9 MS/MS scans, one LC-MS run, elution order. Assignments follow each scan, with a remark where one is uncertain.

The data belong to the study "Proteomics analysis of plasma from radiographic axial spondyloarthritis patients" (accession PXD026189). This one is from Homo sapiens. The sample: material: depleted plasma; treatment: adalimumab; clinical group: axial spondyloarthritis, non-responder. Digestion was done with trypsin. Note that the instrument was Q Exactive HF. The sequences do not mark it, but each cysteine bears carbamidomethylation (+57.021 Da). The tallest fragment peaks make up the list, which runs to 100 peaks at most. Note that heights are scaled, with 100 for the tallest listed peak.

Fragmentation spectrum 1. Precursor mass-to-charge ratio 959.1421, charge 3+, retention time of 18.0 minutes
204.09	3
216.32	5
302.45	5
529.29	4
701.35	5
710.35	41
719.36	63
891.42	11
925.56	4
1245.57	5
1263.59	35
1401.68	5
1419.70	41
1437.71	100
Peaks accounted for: no assignments
Peptide candidates: none found

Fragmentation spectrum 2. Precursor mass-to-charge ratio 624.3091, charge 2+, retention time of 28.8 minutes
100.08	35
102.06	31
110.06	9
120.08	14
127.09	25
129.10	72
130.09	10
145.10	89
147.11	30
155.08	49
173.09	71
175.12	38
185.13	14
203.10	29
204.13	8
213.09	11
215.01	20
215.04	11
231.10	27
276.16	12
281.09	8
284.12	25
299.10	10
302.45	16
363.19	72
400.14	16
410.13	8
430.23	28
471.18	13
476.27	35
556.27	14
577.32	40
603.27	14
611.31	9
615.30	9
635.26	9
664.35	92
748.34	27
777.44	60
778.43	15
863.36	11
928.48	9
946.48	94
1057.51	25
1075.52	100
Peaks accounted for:
y1+ +K	147.11
y2+ +E	276.16
y5+ +DDE	635.26
y6+ +L	748.34
y7+ +D	863.36
y1-H2O+	129.10
y1-NH3+	130.09
prec-H2O++	615.30
immonium E	102.06
Peptide candidates:
  KKQDLDDEEK: 85%
Chemical formula: C51H86N14O22; Calculated mass: 1246.6041 Da; Source protein: DNA/RNA-binding protein KIN17 (KIN, O60870); Order not fixed by the main ion series: K1-Q3, D6-E8

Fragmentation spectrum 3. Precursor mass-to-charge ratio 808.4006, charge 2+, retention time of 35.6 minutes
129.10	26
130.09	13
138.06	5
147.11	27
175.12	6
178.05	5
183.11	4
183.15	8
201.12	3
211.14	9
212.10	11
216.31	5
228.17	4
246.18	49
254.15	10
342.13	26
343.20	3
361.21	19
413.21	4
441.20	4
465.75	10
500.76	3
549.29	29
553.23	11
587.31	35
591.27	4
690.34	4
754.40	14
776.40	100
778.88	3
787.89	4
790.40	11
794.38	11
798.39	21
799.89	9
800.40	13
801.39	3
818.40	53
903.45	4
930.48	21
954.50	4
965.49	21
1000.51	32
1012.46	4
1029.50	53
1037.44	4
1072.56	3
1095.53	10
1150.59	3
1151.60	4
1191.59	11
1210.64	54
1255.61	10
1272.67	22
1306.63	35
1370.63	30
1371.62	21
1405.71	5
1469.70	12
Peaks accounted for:
y1+ +K	147.11
y2+ +V	246.18
y3+ +D	361.21
y5+ +PE	587.31
y7+ +PN	798.39
b6+	818.40
b8+ +PN	1029.50
b10+ +PE	1255.61
b11+ +D	1370.63
b12+ +V	1469.70
y1-H2O+	129.10
y1-NH3+	130.09
y2-H2O+	228.17
y3-H2O+	343.20
b6-CH4SO+	754.40
b6-H2O+	800.40
b6-NH3+	801.39
b8-NH3+	1012.46
b10-CH4SO+	1191.59
b11-CH4SO+	1306.63
prec-CH4SO++	776.40
prec-NH3++	799.89
int. PED	342.13
int. PEDV	441.20
int. PNPED	553.23
Peptide candidates:
  RLM(ox)QCLPNPEDVK: 90%
Chemical formula: C67H114N20O22S2; Calculated mass: 1614.7858 Da; Source protein: C4b-binding protein alpha chain (C4BPA, P04003); Order not fixed by the main ion series: R1-L6, P7-N8, P9-E10

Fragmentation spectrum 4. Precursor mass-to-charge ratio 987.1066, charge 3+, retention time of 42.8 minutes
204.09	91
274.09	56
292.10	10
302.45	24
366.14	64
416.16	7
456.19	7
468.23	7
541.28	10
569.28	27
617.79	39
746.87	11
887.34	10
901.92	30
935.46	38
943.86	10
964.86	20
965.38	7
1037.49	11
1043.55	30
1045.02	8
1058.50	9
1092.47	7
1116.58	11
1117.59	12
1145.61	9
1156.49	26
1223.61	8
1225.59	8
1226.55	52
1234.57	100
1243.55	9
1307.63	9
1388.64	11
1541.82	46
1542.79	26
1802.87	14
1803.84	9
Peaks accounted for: no assignments
Peptide candidates: none found

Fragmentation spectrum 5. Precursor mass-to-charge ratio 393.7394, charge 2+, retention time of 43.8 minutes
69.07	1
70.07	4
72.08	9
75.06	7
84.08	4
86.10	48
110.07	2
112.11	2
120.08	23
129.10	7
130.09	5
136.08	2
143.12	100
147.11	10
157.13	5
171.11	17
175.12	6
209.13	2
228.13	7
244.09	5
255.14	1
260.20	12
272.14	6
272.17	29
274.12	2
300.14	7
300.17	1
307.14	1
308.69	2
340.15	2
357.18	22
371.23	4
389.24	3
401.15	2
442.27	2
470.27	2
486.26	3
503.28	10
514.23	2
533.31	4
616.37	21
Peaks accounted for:
y1+ +K	147.11
y2+ +I	260.20
y3+ +E	389.24
y4+ +N	503.28
y5+ +L	616.37
y5++	308.69
b2+ +GI	171.11
y1-H2O+	129.10
y1-NH3+	130.09
y3-H2O+	371.23
y4-NH3+	486.26
y5-NH3++	300.17
a2+	143.12
int. LN	228.13
int. NE	244.09
int. LNE	357.18
immonium K-NH3	84.08
immonium L/I	86.10
Peptide candidates:
  GILNEIK: 90%
Chemical formula: C35H63N9O11; Calculated mass: 785.4647 Da; Order not fixed by the main ion series: G1-I2

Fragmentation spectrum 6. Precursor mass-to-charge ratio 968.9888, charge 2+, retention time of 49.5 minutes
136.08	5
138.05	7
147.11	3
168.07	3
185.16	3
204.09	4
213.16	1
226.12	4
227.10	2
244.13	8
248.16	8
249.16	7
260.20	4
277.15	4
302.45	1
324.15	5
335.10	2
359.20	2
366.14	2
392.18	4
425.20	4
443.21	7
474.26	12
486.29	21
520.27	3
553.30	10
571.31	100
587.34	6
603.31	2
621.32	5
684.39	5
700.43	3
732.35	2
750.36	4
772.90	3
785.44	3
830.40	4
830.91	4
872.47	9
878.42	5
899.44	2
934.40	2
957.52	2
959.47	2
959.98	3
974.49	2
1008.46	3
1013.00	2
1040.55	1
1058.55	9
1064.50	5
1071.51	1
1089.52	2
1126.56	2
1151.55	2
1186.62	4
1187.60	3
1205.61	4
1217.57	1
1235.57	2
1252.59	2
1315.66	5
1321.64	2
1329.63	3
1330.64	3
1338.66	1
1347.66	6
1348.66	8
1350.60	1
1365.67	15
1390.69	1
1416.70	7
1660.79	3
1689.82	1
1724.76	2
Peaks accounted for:
y1+ +K	147.11
y2+ +T	248.16
y4+ +PE	474.26
y5+ +P	571.31
y6+ +L	684.39
y7+ +T	785.44
y8+ +S	872.47
y9+ +W	1058.55
y10+ +Q	1186.62
y11+ +E	1315.66
y12+ +T	1416.70
y13++ +K	772.90
y14++ +D	830.40
b2+ +YL	277.15
b3+ +D	392.18
b4+ +K	520.27
b5+ +T	621.32
b6+ +E	750.36
b7+ +Q	878.42
b8+ +W	1064.50
b9+ +S	1151.55
b10+ +T	1252.59
b11+ +L	1365.67
y3-H2O+	359.20
y5-H2O+	553.30
y9-H2O+	1040.55
b5-H2O+	603.31
b6-H2O+	732.35
b10-NH3+	1235.57
b11-H2O+	1347.66
b11-NH3+	1348.66
a2+	249.16
prec-H2O++	959.47
prec-NH3++	959.98
int. PE	227.10
int. DK	244.13
int. PPE	324.15
int. PPET	425.20
immonium Y	136.08
y14++ iso1	830.91
Peptide candidates:
  YLDKTEQWSTLPPETK at M+1: 90%
Chemical formula: C88H134N20O29; Calculated mass: 1934.9626 Da; Order not fixed by the main ion series: Y1-L2, P13-E14

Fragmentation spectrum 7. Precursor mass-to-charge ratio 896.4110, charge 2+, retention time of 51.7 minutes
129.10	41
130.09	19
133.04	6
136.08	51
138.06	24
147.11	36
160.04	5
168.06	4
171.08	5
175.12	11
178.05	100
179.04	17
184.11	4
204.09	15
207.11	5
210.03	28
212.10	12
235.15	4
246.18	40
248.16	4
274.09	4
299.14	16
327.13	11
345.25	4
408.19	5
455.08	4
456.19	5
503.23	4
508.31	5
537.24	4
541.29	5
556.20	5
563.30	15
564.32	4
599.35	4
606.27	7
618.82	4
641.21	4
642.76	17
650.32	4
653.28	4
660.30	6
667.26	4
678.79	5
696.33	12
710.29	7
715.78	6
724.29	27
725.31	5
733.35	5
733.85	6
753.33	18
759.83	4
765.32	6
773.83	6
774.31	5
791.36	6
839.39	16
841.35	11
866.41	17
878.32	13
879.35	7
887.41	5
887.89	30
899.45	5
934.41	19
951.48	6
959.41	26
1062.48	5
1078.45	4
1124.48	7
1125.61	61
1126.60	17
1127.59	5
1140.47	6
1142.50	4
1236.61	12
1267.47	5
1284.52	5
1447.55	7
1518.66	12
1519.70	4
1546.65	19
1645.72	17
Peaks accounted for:
y1+ +K	147.11
y2+ +V	246.18
y3+ +V	345.25
y4+ +Y	508.31
y7+ +PWC	951.48
y9+ +ER	1236.61
y9++	618.82
y11++ +ND	733.35
y13++ +PD	839.39
b2+ +NP	212.10
b3+ +D	327.13
b5+ +ND	556.20
b7+ +ER	841.35
b9+ +PW	1124.48
b10+ +C	1284.52
b10++	642.76
b11+ +Y	1447.55
b11++	724.29
b12+ +V	1546.65
b12++	773.83
b13+ +V	1645.72
y1-H2O+	129.10
y1-NH3+	130.09
b10-NH3+	1267.47
b11-NH3++	715.78
b12-NH3++	765.32
a2+	184.11
a3+	299.14
prec-H2O++	887.41
prec-NH3++	887.89
immonium C(cam)	133.04
immonium Y	136.08
y11++ iso1	733.85
Peptide candidates:
  NPDNDERPWCYVVK: 99%
Chemical formula: C78H114N22O25S; Calculated mass: 1790.8046 Da; Source protein: Hepatocyte growth factor activator serine protease (HGFAC, Q04756); Order not fixed by the main ion series: N4-D5, E6-R7, P8-W9

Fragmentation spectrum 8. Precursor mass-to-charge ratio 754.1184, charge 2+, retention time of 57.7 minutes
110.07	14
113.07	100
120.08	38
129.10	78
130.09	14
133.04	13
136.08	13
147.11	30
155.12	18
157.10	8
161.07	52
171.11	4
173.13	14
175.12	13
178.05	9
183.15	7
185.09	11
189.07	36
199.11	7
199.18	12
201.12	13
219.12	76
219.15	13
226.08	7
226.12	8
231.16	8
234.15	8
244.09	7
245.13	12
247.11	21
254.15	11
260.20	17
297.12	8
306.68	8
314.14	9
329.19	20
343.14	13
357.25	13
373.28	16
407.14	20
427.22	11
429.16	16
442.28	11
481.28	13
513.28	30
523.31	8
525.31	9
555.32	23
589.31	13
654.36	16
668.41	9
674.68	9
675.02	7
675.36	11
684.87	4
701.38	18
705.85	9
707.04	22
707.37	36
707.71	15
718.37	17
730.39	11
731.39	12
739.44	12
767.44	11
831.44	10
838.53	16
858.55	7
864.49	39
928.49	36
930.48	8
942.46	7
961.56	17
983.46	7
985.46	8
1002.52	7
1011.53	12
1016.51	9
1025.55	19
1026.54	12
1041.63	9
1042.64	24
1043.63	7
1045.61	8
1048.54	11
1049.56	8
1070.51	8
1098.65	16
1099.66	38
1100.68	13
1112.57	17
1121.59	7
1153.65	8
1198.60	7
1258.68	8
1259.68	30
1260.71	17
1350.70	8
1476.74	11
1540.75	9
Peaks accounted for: no assignments
Peptide candidates: no reliable match
Part of the spectrum fits: M(ox)VCGPSGSQLVLLK/2 at m/z 752.90, with y1+ 147.11, b2+ 247.11, y2+ 260.20, y3+ 373.28, b3+ 407.14, y10+ 1041.63, y11+ 1098.65, y12+ 1258.68

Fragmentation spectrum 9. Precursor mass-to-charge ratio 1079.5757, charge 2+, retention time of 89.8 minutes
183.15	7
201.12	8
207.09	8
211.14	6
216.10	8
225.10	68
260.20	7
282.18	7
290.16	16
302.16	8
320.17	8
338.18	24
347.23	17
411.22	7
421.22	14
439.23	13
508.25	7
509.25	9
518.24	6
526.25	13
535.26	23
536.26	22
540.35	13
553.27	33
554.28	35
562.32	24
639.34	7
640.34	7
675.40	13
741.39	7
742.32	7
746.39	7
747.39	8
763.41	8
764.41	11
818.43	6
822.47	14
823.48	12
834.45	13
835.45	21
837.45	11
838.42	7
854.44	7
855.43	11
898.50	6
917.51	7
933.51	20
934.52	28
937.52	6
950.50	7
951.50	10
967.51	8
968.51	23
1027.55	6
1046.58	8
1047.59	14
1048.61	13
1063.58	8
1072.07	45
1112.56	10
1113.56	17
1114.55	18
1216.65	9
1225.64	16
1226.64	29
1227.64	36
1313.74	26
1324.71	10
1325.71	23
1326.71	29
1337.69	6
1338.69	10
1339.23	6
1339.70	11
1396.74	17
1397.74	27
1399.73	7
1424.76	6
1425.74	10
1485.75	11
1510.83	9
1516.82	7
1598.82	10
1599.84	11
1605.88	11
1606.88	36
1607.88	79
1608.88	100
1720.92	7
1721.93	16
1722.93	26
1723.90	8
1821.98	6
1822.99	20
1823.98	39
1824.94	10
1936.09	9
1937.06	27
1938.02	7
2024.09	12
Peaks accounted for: no assignments
Peptide candidates: no reliable match
Part of the spectrum fits: HSITNPLAVLCEFISQSIK/2 at m/z 1079.07, with b2+ 225.10, y2+ 260.20, b3+ 338.18, y3+ 347.23, b4+ 439.23, b5+ 553.27, y5+ 562.32, y6+ 675.40, b7+ 763.41, y7+ 822.47, b8+ 834.45, b9+ 933.51